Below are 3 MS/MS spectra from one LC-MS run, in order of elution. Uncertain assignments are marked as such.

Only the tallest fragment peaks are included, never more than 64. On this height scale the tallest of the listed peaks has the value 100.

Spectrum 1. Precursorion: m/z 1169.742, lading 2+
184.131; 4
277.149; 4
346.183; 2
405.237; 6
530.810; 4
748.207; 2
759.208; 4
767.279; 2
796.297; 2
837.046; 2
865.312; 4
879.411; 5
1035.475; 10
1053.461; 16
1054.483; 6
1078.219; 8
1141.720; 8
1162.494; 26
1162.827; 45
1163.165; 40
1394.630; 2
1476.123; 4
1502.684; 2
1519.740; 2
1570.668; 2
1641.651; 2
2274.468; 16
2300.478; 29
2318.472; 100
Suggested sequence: no peptide assigned
Neutral mass: 2337.469 Da

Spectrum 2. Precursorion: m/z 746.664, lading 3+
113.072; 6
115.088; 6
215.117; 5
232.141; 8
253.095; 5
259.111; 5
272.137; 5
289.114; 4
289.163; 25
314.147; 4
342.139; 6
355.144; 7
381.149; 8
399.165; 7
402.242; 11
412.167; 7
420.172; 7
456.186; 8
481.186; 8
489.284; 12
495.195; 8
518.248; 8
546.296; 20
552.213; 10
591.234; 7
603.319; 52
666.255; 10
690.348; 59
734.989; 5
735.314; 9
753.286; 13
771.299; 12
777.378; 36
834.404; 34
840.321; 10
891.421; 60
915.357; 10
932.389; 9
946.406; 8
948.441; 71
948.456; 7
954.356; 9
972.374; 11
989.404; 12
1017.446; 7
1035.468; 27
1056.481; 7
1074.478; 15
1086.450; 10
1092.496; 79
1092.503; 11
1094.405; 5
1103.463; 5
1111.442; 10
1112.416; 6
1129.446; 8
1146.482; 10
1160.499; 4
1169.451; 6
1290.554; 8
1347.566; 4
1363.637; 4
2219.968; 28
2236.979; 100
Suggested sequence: unassigned
Neutral mass: 2236.970 Da

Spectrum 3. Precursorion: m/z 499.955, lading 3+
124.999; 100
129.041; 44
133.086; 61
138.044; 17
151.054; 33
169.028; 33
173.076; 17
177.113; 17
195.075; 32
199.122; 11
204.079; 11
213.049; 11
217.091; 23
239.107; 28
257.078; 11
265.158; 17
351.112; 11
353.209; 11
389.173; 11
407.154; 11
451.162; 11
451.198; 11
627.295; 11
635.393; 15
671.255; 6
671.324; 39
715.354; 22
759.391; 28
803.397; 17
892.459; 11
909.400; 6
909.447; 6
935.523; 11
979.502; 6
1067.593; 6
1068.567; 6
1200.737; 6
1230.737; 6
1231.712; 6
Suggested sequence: unknown
Neutral mass: 1496.843 Da

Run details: Derived from Arabidopsis thaliana. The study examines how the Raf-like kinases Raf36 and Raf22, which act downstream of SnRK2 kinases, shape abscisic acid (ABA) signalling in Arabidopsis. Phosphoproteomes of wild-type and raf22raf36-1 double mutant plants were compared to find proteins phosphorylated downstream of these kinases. The proteins had been digested by trypsin. Instrument | TripleTOF 5600.